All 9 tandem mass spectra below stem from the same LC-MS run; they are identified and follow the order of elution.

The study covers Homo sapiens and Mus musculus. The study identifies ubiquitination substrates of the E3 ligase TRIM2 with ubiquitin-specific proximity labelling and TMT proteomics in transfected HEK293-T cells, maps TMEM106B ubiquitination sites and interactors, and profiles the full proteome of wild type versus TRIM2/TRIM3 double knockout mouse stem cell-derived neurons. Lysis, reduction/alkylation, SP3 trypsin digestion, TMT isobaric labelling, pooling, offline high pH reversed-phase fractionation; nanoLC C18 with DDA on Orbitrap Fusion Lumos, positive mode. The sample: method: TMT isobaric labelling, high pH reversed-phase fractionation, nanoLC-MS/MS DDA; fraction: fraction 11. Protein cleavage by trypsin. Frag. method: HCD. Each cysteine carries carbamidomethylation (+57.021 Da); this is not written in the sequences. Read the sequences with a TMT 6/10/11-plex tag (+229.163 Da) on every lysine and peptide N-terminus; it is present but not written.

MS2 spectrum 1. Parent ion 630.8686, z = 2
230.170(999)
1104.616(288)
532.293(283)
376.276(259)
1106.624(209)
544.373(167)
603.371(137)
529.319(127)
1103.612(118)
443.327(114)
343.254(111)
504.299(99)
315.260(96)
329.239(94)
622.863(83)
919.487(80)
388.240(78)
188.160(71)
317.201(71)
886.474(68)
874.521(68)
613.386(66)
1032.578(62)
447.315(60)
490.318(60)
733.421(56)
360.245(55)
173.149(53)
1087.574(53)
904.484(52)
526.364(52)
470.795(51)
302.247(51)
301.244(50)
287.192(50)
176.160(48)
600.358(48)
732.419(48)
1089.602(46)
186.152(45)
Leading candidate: LADNQNK
Confidence: very strong, 98%
Alternative assignments: none close
Share of listed intensity explained: 37%
Order taken from the database: A2-D3, N4-Q5
Explained peaks: 230.170 is cleaved tag; 315.260 is a1; 343.254 is b1; 376.276 is y1; 490.318 is y2; 529.319 is b3; 732.419 is y4

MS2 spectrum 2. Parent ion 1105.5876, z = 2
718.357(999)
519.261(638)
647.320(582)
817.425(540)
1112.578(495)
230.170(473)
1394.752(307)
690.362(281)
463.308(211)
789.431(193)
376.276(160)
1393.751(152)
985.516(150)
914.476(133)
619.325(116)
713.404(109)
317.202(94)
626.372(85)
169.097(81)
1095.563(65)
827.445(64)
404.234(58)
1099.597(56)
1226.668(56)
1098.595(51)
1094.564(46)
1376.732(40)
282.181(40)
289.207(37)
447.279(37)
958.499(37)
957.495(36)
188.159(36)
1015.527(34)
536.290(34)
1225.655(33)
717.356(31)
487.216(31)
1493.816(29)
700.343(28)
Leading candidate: SSDQAVPAIPTSNSYSK
Confidence: very strong, 99%
Alternative assignments: none close
Share of listed intensity explained: 90%
Order taken from the database: T11-S12
Explained peaks: 169.097 is PA internal; 230.170 is cleaved tag; 282.181 is PAI internal; 289.207 is a1; 317.202 is b1; 376.276 is y1; 404.234 is b2; 463.308 is y2; 487.216 is PTSNS internal; 519.261 is b3; 619.325 is a4; 626.372 is y3; 647.320 is b4; 690.362 is a5; 700.343 is b5-H2O; 713.404 is y4; 718.357 is b5; 789.431 is a6; 817.425 is b6; 827.445 is y5; 914.476 is b7; 985.516 is b8; 1015.527 is y7; 1094.564 is y8-H2O; 1098.595 is b9; 1099.597 is b9+i; 1112.578 is y8; 1225.655 is y9; 1376.732 is y11-NH3; 1393.751 is y11

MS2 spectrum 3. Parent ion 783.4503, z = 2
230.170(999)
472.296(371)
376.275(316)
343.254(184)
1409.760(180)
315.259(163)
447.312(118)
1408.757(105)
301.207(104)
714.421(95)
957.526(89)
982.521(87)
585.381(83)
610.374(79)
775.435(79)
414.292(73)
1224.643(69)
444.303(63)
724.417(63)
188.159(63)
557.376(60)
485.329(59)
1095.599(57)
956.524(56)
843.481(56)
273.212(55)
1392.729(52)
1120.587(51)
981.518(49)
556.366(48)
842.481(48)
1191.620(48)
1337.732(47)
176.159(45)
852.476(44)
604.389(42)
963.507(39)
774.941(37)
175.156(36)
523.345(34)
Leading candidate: IEIEQNYAK
Confidence: very strong, 99%
Alternative assignments: none close
Share of listed intensity explained: 65%
Order taken from the database: none
Explained peaks: 230.170 is cleaved tag; 315.259 is a1; 343.254 is b1; 376.275 is y1; 444.303 is a2; 447.312 is y2; 472.296 is b2; 585.381 is b3; 610.374 is y3; 714.421 is b4; 724.417 is y4; 774.941 is precursor-NH3^2; 842.481 is b5; 852.476 is y5; 956.524 is b6; 963.507 is y6-H2O; 981.518 is y6

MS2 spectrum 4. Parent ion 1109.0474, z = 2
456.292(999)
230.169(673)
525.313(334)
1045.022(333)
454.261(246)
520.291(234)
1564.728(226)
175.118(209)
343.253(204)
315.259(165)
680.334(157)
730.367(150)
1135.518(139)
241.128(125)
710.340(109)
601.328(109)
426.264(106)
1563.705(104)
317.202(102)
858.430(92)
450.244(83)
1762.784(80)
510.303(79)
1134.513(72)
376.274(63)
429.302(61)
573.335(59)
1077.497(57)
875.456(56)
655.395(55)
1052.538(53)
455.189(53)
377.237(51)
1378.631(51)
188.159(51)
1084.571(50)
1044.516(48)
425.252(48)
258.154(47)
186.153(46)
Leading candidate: LNPTWNQPNQDTEAGFR
Confidence: strong, 90%
Alternative assignments: none close
Share of listed intensity explained: 28%
Order taken from the database: N2-T4, W5-Q7, P8-D11, T12-E13, A14-F16
Explained peaks: 175.118 is y1; 230.169 is cleaved tag; 315.259 is a1; 343.253 is b1; 429.302 is a2; 450.244 is y4; 655.395 is b4; 680.334 is y6; 1134.513 is y10

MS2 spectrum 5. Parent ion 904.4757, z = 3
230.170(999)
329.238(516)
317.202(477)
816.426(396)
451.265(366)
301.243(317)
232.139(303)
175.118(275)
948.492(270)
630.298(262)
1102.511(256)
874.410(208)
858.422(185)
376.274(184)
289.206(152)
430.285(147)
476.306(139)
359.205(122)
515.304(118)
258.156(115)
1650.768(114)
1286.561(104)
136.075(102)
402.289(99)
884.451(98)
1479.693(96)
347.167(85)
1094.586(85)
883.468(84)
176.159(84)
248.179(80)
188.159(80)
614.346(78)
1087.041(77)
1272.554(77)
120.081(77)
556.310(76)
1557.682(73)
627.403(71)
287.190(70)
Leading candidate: SPISSDPTASVTNNPILSADRPSR
Confidence: strong, 90%
Alternative assignments: none close
Share of listed intensity explained: 43%
Order taken from the database: P2-D6, P7-N14, P15-D20, P22-S23
Explained peaks: 175.118 is y1; 230.170 is cleaved tag; 258.156 is y4^2; 289.206 is a1; 317.202 is b1; 359.205 is y3; 515.304 is y4; 556.310 is y10^2; 816.426 is b6; 883.468 is y8-H2O; 884.451 is y8-NH3; 948.492 is y18^2; 1094.586 is y10-NH3

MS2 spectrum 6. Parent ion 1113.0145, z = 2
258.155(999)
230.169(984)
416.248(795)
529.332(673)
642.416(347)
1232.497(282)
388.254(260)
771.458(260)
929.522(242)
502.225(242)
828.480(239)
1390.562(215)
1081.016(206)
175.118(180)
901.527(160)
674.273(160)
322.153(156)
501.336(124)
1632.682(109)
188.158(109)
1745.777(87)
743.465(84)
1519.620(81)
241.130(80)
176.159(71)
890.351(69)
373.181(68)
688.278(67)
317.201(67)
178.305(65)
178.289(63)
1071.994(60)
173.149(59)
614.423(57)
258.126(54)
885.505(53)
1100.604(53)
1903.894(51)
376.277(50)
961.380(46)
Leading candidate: WLLEGTPSSASEGDEDM[Oxidation]R
Confidence: strong, 90%
Alternative assignments: none close
Share of listed intensity explained: 86%
Order taken from the database: P7-D16
Explained peaks: 175.118 is y1; 230.169 is cleaved tag; 258.155 is y2-CH4SO; 322.153 is y2; 373.181 is y3-CH4SO; 388.254 is a1; 416.248 is b1; 501.336 is a2; 502.225 is y4-CH4SO; 529.332 is b2; 614.423 is a3; 642.416 is b3; 674.273 is y6-CH4SO; 743.465 is a4; 771.458 is b4; 828.480 is b5; 890.351 is y8-CH4SO; 901.527 is a6; 929.522 is b6; 961.380 is y9-CH4SO; 1081.016 is precursor-CH4SO^2; 1232.497 is y12-CH4SO; 1390.562 is y14-CH4SO; 1745.777 is y17-CH4SO

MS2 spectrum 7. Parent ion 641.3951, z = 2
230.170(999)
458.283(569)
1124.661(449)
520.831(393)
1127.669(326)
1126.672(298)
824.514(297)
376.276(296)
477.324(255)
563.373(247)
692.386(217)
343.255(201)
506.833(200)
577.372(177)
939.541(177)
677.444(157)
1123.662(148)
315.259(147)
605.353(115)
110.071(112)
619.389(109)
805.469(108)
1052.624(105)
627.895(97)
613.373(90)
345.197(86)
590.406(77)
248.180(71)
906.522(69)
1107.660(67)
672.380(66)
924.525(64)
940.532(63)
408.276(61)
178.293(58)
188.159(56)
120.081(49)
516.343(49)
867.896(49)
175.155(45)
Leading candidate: LDFSITK
Confidence: very strong, 99%
Alternative assignments: none close
Share of listed intensity explained: 52%
Order taken from the database: none
Explained peaks: 120.081 is imm. F; 230.170 is cleaved tag; 315.259 is a1; 343.255 is b1; 376.276 is y1; 458.283 is b2; 477.324 is y2; 590.406 is y3; 605.353 is b3; 677.444 is y4; 692.386 is b4; 805.469 is b5; 824.514 is y5; 906.522 is b6; 939.541 is y6

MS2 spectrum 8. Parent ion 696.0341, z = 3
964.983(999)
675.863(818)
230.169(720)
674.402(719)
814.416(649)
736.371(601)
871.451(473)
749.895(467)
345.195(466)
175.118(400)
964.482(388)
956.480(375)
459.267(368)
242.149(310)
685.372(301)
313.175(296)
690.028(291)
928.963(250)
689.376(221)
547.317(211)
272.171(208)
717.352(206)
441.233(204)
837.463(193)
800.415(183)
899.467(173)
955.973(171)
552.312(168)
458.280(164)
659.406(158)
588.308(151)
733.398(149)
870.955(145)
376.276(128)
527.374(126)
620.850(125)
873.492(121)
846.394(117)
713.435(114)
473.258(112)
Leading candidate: DLYDKFEEELGNR
Confidence: very strong, 99%
Alternative assignments: none close
Share of listed intensity explained: 58%
Order taken from the database: Y3-D4
Explained peaks: 175.118 is y1; 230.169 is cleaved tag; 345.195 is b1; 458.280 is b2; 459.267 is y4; 547.317 is b5^2; 588.308 is y5; 620.850 is b6^2; 675.863 is y9^2; 685.372 is b7^2; 690.028 is precursor-H2O^3; 717.352 is y6; 736.371 is b4; 749.895 is b8^2; 814.416 is b9^2; 846.394 is y7; 870.955 is b10^2; 871.451 is y12^2; 899.467 is b11^2; 956.480 is b12^2

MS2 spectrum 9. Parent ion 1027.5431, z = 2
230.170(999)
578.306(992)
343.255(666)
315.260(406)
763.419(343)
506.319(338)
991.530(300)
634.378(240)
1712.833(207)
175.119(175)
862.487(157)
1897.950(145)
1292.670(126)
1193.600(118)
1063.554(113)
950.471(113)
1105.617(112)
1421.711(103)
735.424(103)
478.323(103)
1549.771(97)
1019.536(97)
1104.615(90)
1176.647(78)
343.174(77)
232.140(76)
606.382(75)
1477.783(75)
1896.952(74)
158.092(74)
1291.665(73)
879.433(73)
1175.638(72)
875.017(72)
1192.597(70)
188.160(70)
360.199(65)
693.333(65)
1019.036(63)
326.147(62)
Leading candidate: LYQEVEIASVDAFQGR
Confidence: very strong, 99%
Alternative assignments: none close
Share of listed intensity explained: 82%
Order taken from the database: S9-V10, A12-F13
Explained peaks: 158.092 is y1-NH3; 175.119 is y1; 230.170 is cleaved tag; 232.140 is y2; 315.260 is a1; 343.174 is y3-NH3; 343.255 is b1; 360.199 is y3; 478.323 is a2; 506.319 is b2; 578.306 is y5; 606.382 is a3; 634.378 is b3; 693.333 is y6; 735.424 is a4; 763.419 is b4; 862.487 is b5; 879.433 is y8; 950.471 is y9; 991.530 is b6; 1019.036 is precursor-NH3^2; 1019.536 is precursor-NH3^2+i; 1063.554 is y10; 1104.615 is b7; 1105.617 is b7+i; 1192.597 is y11; 1291.665 is y12